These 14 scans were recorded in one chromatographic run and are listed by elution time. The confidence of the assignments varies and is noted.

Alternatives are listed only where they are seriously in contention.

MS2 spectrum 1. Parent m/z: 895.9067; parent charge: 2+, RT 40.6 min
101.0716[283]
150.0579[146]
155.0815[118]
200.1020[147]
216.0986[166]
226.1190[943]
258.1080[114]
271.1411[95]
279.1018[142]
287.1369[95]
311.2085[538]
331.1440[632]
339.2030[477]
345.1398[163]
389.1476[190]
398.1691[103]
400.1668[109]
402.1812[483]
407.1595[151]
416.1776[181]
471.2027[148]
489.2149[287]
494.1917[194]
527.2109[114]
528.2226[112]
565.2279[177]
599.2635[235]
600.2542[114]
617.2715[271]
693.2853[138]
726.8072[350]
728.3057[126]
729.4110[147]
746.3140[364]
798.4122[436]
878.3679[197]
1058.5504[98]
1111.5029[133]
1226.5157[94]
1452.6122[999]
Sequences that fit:
1. PGALPEDSNSGSQTESSK, probability 0.90
Cleavages seen: 4 of 17
Protein: AT-rich interaction domain 1B (ARID1B, A0A8V0XLF1)
Identified fragments: 101.0716 is Imm-Q, 155.0815 is b2, 226.1190 is b3, 311.2085 is a4, 339.2030 is b4, 726.8072 is y14++, 1226.5157 is y12, 1452.6122 is y14

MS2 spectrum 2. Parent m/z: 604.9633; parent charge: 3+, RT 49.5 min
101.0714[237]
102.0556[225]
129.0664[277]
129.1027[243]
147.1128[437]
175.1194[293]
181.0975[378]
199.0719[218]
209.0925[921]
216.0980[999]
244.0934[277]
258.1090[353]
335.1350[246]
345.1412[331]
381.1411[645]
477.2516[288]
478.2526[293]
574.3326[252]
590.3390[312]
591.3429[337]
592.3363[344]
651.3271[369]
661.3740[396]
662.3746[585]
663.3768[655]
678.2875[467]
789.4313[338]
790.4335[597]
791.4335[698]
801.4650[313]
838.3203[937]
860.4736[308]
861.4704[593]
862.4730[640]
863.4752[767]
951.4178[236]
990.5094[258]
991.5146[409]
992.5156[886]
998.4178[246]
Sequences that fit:
1. EPGDLNEEQNLNQK[Carbamidomethyl]K, probability 0.40
Identified fragments: 101.0714 is Imm-Q, 102.0556 is a1, 129.1027 is y1-H2O, 147.1128 is y1, 209.0925 is b2-H2O, 381.1411 is b4-H2O, 574.3326 is y4, 651.3271 is y10++, 801.4650 is y6

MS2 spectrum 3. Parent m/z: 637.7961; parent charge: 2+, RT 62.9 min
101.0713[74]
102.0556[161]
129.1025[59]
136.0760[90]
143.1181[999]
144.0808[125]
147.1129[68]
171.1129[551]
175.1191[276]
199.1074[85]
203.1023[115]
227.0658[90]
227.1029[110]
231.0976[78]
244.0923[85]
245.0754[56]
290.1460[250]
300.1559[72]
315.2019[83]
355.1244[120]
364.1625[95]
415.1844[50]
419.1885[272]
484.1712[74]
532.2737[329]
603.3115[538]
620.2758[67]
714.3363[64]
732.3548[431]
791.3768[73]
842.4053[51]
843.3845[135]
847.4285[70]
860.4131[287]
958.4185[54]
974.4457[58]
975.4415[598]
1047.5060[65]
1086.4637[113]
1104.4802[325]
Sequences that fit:
1. GLEDQQ[Deamidated]ALEDR, probability 0.99
Cleavages seen: 9 of 10
Identified fragments: 101.0713 is Imm-Q, 102.0556 is Imm-E, 143.1181 is a2, 171.1129 is b2, 175.1191 is y1, 227.0658 is ED-H2O internal, 244.0923 is DQ internal, 245.0754 is ED internal, 290.1460 is y2, 300.1559 is b3, 415.1844 is b4, 419.1885 is y3, 532.2737 is y4, 603.3115 is y5, 714.3363 is y6-H2O, 732.3548 is y6, 842.4053 is y7-H2O, 843.3845 is y7-NH3, 860.4131 is y7, 958.4185 is y8-NH3, 975.4415 is y8, 1086.4637 is y9-H2O, 1104.4802 is y9

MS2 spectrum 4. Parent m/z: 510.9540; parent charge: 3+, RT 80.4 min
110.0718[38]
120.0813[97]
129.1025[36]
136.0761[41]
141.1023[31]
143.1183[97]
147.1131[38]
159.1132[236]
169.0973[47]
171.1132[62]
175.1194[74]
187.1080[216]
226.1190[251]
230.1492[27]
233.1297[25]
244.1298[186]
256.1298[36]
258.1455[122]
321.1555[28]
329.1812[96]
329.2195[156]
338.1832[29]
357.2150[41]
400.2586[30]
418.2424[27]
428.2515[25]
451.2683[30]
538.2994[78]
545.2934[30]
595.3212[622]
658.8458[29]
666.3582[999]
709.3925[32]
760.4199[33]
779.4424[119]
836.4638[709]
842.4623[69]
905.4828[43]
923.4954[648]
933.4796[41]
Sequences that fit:
1. LGFVSK[Carbamidomethyl]PVTPATEK, probability 0.35
Identified fragments: 120.0813 is Imm-F, 129.1025 is y1-H2O, 143.1183 is a2, 147.1131 is y1, 171.1132 is b2, 258.1455 is y2-H2O, 545.2934 is y5, 709.3925 is y13++, 842.4623 is y8

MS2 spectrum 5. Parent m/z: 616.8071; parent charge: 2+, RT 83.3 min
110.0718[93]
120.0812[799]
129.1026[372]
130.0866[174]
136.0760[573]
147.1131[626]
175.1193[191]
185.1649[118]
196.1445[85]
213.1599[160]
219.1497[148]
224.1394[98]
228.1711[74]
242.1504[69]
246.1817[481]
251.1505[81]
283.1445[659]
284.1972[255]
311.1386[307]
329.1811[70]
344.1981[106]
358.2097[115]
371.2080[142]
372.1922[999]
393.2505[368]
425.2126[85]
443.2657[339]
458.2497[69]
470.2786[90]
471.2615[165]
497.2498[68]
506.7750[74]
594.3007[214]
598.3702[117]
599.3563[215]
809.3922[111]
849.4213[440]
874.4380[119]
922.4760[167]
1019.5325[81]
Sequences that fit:
1. YFLNTPHQAAA, probability 0.75
Identified fragments: 110.0718 is Imm-H, 120.0812 is Imm-F, 136.0760 is Imm-Y, 283.1445 is a2, 311.1386 is b2, 329.1811 is LNT internal, 497.2498 is y5, 594.3007 is y6, 809.3922 is y8, 922.4760 is y9

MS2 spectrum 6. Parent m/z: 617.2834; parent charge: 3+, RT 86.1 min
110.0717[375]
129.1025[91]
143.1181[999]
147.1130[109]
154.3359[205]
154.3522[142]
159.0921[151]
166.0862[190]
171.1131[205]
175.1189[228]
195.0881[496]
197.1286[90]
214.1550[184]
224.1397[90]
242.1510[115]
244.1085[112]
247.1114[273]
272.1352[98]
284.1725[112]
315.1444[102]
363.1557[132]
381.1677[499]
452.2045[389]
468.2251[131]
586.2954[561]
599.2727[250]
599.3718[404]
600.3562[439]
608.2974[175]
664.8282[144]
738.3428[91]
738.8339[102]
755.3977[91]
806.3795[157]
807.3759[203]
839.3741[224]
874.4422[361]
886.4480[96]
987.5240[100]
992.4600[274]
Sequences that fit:
1. GISDM[Oxidation]GFTHMTEIQHK isolated at M+2, probability 0.85
Cleavages seen: 6 of 15
Protein: ATP-dependent RNA helicase (DDX18, A0A8V0ZNU6)
Identified fragments: 110.0717 is Imm-H, 129.1025 is y1-H2O, 143.1181 is a2, 147.1130 is y1, 171.1131 is b2, 284.1725 is y2, 664.8282 is y11++, 738.3428 is y12++, 807.3759 is y14-CH4SO++, 839.3741 is y14++, 886.4480 is y7

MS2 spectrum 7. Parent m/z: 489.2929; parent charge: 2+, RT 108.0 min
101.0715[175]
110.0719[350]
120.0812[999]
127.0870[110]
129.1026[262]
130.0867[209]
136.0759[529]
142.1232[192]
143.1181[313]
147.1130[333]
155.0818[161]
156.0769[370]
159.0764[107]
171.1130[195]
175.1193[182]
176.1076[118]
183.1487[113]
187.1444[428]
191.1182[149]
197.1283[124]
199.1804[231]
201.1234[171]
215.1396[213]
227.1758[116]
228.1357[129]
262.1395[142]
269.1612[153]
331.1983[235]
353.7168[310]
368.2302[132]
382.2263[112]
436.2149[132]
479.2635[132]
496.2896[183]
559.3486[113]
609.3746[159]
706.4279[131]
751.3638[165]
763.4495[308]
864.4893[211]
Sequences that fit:
1. LTGPIQVLH, probability 0.90
2. LTGPIQVIH, probability 0.10
I/L variants: identical fragment masses.
Cleavages seen: 8 of 8
Specificity: one end was not made by the enzyme
Identified fragments (first sequence): 101.0715 is Imm-Q, 110.0719 is Imm-H, 156.0769 is y1, 187.1444 is a2, 197.1283 is b2-H2O, 215.1396 is b2, 269.1612 is y2, 353.7168 is y6++, 368.2302 is y3, 382.2263 is y7++, 479.2635 is y4-NH3, 496.2896 is y4, 609.3746 is y5, 706.4279 is y6, 763.4495 is y7, 864.4893 is y8

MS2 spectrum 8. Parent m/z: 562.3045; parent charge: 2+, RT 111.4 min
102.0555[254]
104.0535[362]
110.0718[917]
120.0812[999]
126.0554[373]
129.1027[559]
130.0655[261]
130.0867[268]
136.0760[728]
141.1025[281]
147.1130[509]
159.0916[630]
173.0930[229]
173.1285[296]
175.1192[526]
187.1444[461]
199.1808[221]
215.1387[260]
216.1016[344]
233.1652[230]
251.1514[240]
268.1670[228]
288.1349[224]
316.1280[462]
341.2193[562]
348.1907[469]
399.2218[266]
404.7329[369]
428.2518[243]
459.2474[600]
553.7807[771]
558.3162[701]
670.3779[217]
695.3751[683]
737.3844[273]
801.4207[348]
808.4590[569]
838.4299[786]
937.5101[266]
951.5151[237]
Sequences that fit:
1. ATITLNFTDK, probability 0.85
Cleavages seen: 4 of 9
Protein: Activator of 90 kDa heat shock protein ATPase homolog 1 (AHSA1, E1C123)
Specificity: one end was not made by the enzyme
Identified fragments: 120.0812 is Imm-F, 129.1027 is y1-H2O, 130.0867 is y1-NH3, 147.1130 is y1, 173.0930 is b2, 268.1670 is b3-H2O, 737.3844 is y6, 838.4299 is y7, 951.5151 is y8

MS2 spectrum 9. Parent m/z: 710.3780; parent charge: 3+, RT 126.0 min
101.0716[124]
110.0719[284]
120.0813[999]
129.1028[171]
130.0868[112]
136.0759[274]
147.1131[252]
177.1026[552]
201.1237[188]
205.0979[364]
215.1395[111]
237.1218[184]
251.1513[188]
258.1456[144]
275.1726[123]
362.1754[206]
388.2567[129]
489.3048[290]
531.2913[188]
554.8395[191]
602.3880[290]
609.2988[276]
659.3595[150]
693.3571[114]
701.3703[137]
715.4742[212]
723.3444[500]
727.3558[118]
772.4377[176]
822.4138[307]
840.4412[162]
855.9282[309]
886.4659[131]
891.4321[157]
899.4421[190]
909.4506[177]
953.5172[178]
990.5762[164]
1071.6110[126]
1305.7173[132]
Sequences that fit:
1. HLETQNVSFNNQILTLQK isolated at M+2, probability 0.99
Cleavages seen: 12 of 17
Protein: Coiled-coil domain containing 88B (CCDC88B, A0A8V0YYQ5)
Identified fragments: 101.0716 is Imm-Q, 110.0719 is Imm-H, 120.0813 is Imm-F, 129.1028 is y1-H2O, 130.0868 is y1-NH3, 147.1131 is y1, 215.1395 is LT internal, 251.1513 is b2, 258.1456 is y2-NH3, 275.1726 is y2, 362.1754 is b6++, 388.2567 is y3, 489.3048 is y4, 602.3880 is y5, 609.2988 is b5, 715.4742 is y6, 723.3444 is b6, 822.4138 is b7, 891.4321 is b8-H2O, 909.4506 is b8, 1071.6110 is y9, 1305.7173 is y11

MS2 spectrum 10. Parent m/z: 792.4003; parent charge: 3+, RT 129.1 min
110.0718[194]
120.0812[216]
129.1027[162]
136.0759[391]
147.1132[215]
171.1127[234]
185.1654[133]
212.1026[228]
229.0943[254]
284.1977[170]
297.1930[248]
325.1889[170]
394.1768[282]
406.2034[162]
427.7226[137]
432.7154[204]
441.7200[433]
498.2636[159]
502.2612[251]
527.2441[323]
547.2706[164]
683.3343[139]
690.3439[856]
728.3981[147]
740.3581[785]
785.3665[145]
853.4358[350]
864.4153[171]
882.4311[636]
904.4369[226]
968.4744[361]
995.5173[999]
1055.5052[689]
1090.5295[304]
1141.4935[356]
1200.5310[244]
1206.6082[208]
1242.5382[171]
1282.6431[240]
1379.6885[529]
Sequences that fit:
1. LPTSSSHTALPGGLSDLGSNTSFK isolated at M+1, probability 0.90
Cleavages seen: 11 of 23
Protein: DENN domain containing 4A (DENND4A, A0A8V0Z3U9)
Identified fragments: 110.0718 is Imm-H, 120.0812 is Imm-F, 129.1027 is y1-H2O, 147.1132 is y1, 171.1127 is GL internal, 212.1026 is PGG internal, 284.1977 is a3, 325.1889 is LPGG internal, 406.2034 is b8++, 432.7154 is b9-H2O++, 441.7200 is b9++, 498.2636 is b10++, 527.2441 is PGGLSD internal, 683.3343 is y6, 690.3439 is y14++, 740.3581 is y7, 853.4358 is y8, 864.4153 is b9-H2O, 882.4311 is b9, 968.4744 is y9, 995.5173 is b10, 1055.5052 is y10, 1206.6082 is b13, 1282.6431 is y13, 1379.6885 is y14

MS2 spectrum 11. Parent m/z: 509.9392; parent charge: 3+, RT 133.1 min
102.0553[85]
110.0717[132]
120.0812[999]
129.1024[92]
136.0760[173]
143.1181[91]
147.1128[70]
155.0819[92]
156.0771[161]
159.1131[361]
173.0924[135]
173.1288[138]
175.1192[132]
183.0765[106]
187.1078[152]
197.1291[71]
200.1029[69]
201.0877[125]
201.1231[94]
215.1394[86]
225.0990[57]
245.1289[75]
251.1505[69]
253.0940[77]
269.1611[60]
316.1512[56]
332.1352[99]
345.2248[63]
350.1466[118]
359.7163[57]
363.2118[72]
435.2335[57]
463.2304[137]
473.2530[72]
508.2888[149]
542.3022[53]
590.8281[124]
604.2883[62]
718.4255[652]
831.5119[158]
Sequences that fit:
1. EAFPN[Deamidated]HLPLYVAR, probability 0.90
Cleavages seen: 8 of 12
Protein: Tripeptidyl-peptidase 2 (TPP2, A0A1D5P774)
Identified fragments: 102.0553 is a1, 110.0717 is Imm-H, 120.0812 is Imm-F, 136.0760 is Imm-Y, 173.0924 is a2, 175.1192 is y1, 183.0765 is b2-H2O, 201.0877 is b2, 225.0990 is N[Deamidated]H-CO internal, 245.1289 is FP internal, 251.1505 is HL internal, 253.0940 is N[Deamidated]H internal, 345.2248 is y3, 350.1466 is PN[Deamidated]H internal, 359.7163 is y6++, 463.2304 is PN[Deamidated]HL internal, 508.2888 is y4, 542.3022 is y9++, 590.8281 is y10++, 718.4255 is y6, 831.5119 is y7

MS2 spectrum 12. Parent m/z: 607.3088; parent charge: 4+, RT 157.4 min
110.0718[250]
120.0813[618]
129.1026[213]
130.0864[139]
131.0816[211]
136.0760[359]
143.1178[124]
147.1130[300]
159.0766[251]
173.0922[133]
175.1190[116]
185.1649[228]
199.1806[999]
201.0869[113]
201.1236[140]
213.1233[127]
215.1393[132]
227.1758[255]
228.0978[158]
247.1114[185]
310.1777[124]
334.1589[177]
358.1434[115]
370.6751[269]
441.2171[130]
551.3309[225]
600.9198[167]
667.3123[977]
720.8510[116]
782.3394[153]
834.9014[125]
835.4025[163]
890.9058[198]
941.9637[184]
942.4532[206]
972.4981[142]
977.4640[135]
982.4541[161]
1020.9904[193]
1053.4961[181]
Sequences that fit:
1. LLGTSADVDIHHLASLDPEMYK isolated at M+1, probability 0.99
Cleavages seen: 13 of 21
Identified fragments: 110.0718 is Imm-H, 129.1026 is y1-H2O, 130.0864 is y1-NH3, 131.0816 is GT-CO internal, 136.0760 is Imm-Y, 147.1130 is y1, 159.0766 is GT internal, 199.1806 is a2, 201.1236 is SL internal, 227.1758 is b2, 310.1777 is y2, 334.1589 is y5++, 358.1434 is PEM internal, 441.2171 is y3, 667.3123 is y5, 720.8510 is y12++, 782.3394 is y6, 834.9014 is y14++, 835.4025 is y14++ M+1, 941.9637 is y16++, 977.4640 is y17++, 982.4541 is y8, 1020.9904 is y18++, 1053.4961 is y9

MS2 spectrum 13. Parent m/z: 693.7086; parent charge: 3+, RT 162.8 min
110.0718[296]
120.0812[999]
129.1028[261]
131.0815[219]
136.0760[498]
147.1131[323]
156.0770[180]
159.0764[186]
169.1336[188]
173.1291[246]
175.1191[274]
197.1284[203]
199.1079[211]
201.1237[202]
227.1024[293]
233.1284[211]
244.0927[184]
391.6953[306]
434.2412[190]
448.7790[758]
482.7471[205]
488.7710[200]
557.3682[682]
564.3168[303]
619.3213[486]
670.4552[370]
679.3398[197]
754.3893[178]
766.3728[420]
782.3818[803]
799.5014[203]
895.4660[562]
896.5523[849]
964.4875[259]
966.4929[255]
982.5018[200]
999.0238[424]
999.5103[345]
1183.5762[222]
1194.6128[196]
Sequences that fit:
1. [Delta:H(2)C(2)]-LGLGHDYISSNPELPTLVK, probability 0.80
Identified fragments: 110.0718 is Imm-H, 129.1028 is y1-H2O, 136.0760 is Imm-Y, 147.1131 is y1, 169.1336 is a2, 173.1291 is IS-CO internal, 197.1284 is b2, 199.1079 is PT internal, 201.1237 is IS internal, 227.1024 is PE internal, 391.6953 is b7++, 448.7790 is y8++, 482.7471 is b9-H2O++, 557.3682 is y5, 619.3213 is b6, 670.4552 is y6, 754.3893 is a7, 782.3818 is b7, 799.5014 is y7, 895.4660 is b8, 896.5523 is y8, 964.4875 is b9-H2O, 982.5018 is b9, 1183.5762 is b11

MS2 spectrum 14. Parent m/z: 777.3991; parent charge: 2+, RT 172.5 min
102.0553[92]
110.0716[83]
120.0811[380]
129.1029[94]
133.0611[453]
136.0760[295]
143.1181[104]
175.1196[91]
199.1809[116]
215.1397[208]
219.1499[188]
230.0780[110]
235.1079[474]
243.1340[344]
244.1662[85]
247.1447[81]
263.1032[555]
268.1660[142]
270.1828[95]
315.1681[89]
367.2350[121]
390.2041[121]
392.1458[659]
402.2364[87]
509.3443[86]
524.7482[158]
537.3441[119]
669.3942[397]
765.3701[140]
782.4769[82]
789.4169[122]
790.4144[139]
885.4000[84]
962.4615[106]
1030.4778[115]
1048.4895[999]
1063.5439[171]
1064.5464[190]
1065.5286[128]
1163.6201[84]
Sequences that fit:
1. AYDGTTYLPGIVGLN, probability 0.70
Identified fragments: 133.0611 is y1, 136.0760 is Imm-Y, 235.1079 is b2, 268.1660 is LPG internal, 270.1828 is GIV internal, 367.2350 is PGIV internal, 402.2364 is y4, 537.3441 is PGIVGL internal, 669.3942 is y7, 782.4769 is y8, 885.4000 is b8

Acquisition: The sample: organism: Gallus gallus; fraction: high-pH fraction 7. The peptides come from proteins digested with trypsin. Instrument: Q Exactive, HCD.